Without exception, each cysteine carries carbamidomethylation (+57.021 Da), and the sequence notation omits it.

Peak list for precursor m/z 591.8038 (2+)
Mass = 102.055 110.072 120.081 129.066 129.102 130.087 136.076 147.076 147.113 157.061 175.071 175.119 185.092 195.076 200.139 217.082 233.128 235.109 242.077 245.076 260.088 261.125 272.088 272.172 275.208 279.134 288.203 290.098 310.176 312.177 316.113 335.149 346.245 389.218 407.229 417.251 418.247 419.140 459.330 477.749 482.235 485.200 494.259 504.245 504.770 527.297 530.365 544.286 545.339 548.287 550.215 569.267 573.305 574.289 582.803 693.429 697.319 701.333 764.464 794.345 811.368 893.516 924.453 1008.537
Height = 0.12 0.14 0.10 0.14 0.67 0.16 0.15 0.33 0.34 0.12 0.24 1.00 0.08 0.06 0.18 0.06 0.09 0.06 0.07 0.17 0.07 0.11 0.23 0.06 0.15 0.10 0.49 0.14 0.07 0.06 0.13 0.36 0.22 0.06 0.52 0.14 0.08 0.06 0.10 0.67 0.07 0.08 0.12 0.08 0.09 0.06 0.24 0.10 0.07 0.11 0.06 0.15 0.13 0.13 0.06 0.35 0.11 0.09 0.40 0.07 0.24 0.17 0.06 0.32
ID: SSDEAYAIAKK
Chance of being right: 0.99
Not ruled out: none in contention
PTMs: none
Formula: C51H83N13O19
Calculated monoisotopic mass: 1181.5928 Da
Error: +0.2 ppm
Bond coverage: 10 of 10
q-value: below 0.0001
Species: Mus musculus
Order taken from the database: none
Peaks accounted for:
y1	147.113
y2	275.208
y3	346.245
y4	459.330
y5	530.365
y6	693.429
y7	764.464
y8	893.516
y9	1008.537
y9++	504.770
y10++	548.287
b2	175.071
b3	290.098
b4	419.140
y1-H2O	129.102
y1-NH3	130.087
b2-H2O	157.061
b3-H2O	272.088
a2	147.076
prec-H2O++	582.803
internal DEA	316.113
immonium E	102.055
immonium Y	136.076

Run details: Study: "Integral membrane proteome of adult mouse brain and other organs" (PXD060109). Sample species: Mus musculus. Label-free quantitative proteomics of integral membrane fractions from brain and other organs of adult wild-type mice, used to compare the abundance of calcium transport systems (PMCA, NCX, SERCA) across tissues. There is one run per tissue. The sample was digested using trypsin.